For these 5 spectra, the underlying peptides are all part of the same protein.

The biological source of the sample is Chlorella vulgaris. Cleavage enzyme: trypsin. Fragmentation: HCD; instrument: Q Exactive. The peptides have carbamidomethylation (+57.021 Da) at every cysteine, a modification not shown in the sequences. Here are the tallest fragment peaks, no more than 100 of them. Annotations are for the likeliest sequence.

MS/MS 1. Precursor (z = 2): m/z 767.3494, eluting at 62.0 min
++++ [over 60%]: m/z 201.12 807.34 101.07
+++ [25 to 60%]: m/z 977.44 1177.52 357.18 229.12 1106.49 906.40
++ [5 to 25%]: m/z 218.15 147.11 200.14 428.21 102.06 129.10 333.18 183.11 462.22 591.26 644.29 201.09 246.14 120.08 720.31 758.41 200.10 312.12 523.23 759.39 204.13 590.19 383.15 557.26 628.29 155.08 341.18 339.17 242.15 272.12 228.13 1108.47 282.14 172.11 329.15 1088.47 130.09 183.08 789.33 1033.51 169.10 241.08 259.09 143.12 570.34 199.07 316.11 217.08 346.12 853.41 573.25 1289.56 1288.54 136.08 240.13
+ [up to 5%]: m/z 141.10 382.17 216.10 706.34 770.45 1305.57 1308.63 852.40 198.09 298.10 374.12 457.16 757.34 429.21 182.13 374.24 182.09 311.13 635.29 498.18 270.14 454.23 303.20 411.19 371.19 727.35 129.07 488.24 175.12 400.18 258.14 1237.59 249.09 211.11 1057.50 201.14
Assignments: y1 +K (147.11) | y2 +A (218.15) | y3 +D (333.18) | y4 +E (462.22) | y5 +E (591.26) | y6 +E (720.31) | y7 +S (807.34) | y8 +V (906.40) | y9 +A (977.44) | y10 +E (1106.49) | y11 +A (1177.52) | b2 +DL (229.12) | b3 +Q (357.18) | b4 +A (428.21) | b5 +E (557.26) | b6 +A (628.29) | y1-H2O (129.10) | y1-NH3 (130.09) | y2-H2O (200.14) | y5-H2O (573.25) | y7-H2O (789.33) | y10-H2O (1088.47) | y12-H2O^2 (644.29) | b2-H2O (211.11) | b3-H2O (339.17) | b4-NH3 (411.19) | a2 (201.12) | internal QA-CO (172.11) | internal AE-H2O (183.08) | internal SE-H2O (199.07) | internal QA (200.10) | internal AE (201.09) | internal SE (217.08) | internal AVS-H2O (240.13) | internal EE-H2O (241.08) | internal LQ (242.15) | internal AVS (258.14) | internal EE (259.09) | internal AEA (272.12) | internal EDA-H2O (298.10) | internal QAE-H2O (311.13) | internal EDA (316.11) | internal QAE (329.15) | internal SEE (346.12) | internal AEAV (371.19) | internal EED (374.12) | internal QAEA (400.18) | Q immonium (101.07) | E immonium (102.06)
Putative peptide: DLQAEAVSEEEDAK
Conf.: very high

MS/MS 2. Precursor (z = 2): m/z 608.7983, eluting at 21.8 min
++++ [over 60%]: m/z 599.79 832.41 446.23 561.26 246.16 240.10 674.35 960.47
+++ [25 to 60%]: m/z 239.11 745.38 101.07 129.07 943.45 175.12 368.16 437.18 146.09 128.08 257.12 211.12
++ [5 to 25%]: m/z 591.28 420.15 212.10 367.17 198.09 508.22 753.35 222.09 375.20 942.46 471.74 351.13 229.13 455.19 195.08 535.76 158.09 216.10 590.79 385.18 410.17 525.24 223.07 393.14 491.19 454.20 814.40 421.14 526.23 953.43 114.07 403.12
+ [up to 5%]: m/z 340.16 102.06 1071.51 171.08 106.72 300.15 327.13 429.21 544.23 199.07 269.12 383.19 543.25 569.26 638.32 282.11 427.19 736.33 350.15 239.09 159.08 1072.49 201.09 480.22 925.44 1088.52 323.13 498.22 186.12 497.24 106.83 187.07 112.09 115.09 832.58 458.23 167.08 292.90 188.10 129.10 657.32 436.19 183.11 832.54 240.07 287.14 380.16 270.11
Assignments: y1 +R (175.12) | y2 +A (246.16) | y3 +E (375.20) | y4 +A (446.23) | y5 +D (561.26) | y6 +L (674.35) | y7 +A (745.38) | y8 +S (832.41) | y9 +Q (960.47) | y10 +Q (1088.52) | b2 +QQ (257.12) | b3 +Q (385.18) | b5 +SA (543.25) | y1-NH3 (158.09) | y4-NH3 (429.21) | y5-NH3 (544.23) | y6-NH3 (657.32) | y8-H2O (814.40) | y9-H2O (942.46) | y9-NH3 (943.45) | y9-H2O^2 (471.74) | y10-NH3 (1071.51) | y10-H2O^2 (535.76) | b2-H2O (239.11) | b2-NH3 (240.10) | b3-H2O (367.17) | b3-NH3 (368.16) | b4-H2O (454.20) | b4-NH3 (455.19) | b5-H2O (525.24) | b5-NH3 (526.23) | b6-H2O (638.32) | b7-H2O (753.35) | b9-H2O (953.43) | a1 (101.07) | a2 (229.13) | precursor-H2O^2 (599.79) | internal SA (159.08) | internal DA (187.07) | internal QS-CO (188.10) | internal QS-H2O (198.09) | internal AE (201.09) | internal QS (216.10) | internal QSA-H2O (269.12) | internal QSA (287.14) | internal ALD (300.15) | E immonium (102.06) | R-NH3 immonium (112.09)
Putative peptide: QQQSALDAEAR
Conf.: very high

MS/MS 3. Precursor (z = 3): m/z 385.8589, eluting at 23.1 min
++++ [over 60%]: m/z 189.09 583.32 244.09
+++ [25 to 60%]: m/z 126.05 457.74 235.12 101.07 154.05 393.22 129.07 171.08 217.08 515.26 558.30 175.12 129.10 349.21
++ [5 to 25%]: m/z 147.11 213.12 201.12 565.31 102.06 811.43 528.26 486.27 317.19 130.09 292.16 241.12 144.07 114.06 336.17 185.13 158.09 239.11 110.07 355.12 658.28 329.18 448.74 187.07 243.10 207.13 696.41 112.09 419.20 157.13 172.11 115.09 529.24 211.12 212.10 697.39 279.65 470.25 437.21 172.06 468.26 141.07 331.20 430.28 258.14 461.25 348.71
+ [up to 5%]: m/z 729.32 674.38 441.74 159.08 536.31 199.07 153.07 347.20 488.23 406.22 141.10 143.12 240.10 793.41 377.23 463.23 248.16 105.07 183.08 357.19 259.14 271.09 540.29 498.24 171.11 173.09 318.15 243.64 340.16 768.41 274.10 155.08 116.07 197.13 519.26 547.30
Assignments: y1 +K (147.11) | y2 +T (248.16) | y3 +T (349.21) | y4 +H (486.27) | y4^2 (243.64) | y5 +P (583.32) | y5^2 (292.16) | y6 +L (696.41) | y6^2 (348.71) | y7 +D (811.43) | y7^2 (406.22) | y8^2 +A (441.74) | y9^2 +G (470.25) | b2 +SE (217.08) | b3 +G (274.10) | y1-H2O (129.10) | y1-NH3 (130.09) | y2-NH3^2 (116.07) | y3-H2O (331.20) | y4-H2O (468.26) | y5-H2O (565.31) | y7-H2O (793.41) | y9-H2O^2 (461.25) | b2-H2O (199.07) | a2 (189.09) | internal GAD (244.09) | internal PHT-H2O (318.15) | internal PHT (336.17) | internal HTT (340.16) | internal PHTT (437.21) | internal DLPH (463.23) | E immonium (102.06) | H immonium (110.07)
Putative peptide: SEGADLPHTTK
Conf.: very high

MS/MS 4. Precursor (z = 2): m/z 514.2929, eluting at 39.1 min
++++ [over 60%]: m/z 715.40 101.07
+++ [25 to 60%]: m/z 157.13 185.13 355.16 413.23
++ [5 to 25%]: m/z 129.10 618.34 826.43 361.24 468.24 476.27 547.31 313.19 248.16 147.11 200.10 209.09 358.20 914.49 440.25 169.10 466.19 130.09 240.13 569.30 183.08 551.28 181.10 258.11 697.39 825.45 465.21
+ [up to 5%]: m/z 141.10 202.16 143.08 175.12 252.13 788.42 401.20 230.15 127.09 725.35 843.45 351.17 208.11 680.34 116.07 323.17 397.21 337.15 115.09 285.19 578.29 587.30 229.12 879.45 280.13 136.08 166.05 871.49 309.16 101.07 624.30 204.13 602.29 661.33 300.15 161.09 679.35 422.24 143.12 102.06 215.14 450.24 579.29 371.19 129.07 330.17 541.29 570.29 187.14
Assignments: y1 +K (147.11) | y2 +T (248.16) | y3 +L (361.24) | y4 +D (476.27) | y5 +A (547.31) | y6 +A (618.34) | y7 +P (715.40) | y7^2 (358.20) | y9 +AQ (914.49) | b2 +IA (185.13) | b3 +Q (313.19) | y1-H2O (129.10) | y1-NH3 (130.09) | y2-H2O (230.15) | y7-H2O (697.39) | y8-H2O (825.45) | y8-NH3 (826.43) | y8-H2O^2 (413.23) | a2 (157.13) | a3 (285.19) | internal AA-CO (115.09) | internal PA-CO (141.10) | internal AA (143.08) | internal PA (169.10) | internal LT-CO (187.14) | internal AQ (200.10) | internal LT (215.14) | internal DL (229.12) | internal PAA (240.13) | internal AAD (258.11) | internal ADL (300.15) | internal DLT (330.17) | internal PAAD (355.16) | internal AADL (371.19) | internal ADLT (401.20) | internal PAADL (468.24) | internal PAADLT (569.30) | Q immonium (101.07)
Putative peptide: IAQPAADLTK
Conf.: very high

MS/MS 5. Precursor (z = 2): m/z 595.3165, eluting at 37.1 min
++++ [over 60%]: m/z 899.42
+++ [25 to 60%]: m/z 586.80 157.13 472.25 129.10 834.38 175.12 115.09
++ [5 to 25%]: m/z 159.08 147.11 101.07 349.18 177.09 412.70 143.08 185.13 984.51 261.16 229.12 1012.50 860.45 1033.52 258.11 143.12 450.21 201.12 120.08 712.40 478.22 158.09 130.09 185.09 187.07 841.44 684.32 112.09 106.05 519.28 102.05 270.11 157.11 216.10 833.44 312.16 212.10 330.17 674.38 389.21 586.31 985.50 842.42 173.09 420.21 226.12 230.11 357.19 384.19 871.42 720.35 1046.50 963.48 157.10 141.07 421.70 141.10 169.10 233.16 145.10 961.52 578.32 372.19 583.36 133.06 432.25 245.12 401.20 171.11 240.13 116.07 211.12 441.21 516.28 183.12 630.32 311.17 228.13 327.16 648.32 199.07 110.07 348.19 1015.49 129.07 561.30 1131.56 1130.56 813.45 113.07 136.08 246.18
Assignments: y1 +R (175.12) | y3 +SS (349.18) | y4 +E (478.22) | y6 +IE (720.35) | y7 +I (833.44) | y9 +AE (1033.52) | b3 +RAE (357.19) | b5 +II (583.36) | b6 +E (712.40) | b7 +E (841.44) | b9 +SS (1015.49) | y1-H2O (157.11) | y1-NH3 (158.09) | y2-NH3 (245.12) | b2-NH3 (211.12) | b6-NH3^2 (348.19) | a7 (813.45) | precursor-H2O^2 (586.31) | precursor-NH3^2 (586.80) | E immonium (102.05) | R-NH3 immonium (112.09)
Putative peptide: RAEIIEESSR
Conf.: high
Looks chimeric with: AADAGGNLVDSAK (2+, m/z 594.80): b2 (143.08) | y1 (147.11) | b3 (258.11) | y4 (420.21) | y5 (519.28) | y9 (860.45)

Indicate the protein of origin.
Uncharacterized protein (D9Q98_004762, A0A9D4YXR7).

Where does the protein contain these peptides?
QQQSALDAEAR (131-141), RAEIIEESSR (168-177), IAQPAADLTK (178-187), DLQAEAVSEEEDAK (238-251), SEGADLPHTTK (566-576).

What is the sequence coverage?
The peptides cover 56 of the 587 residues, i.e. 10%.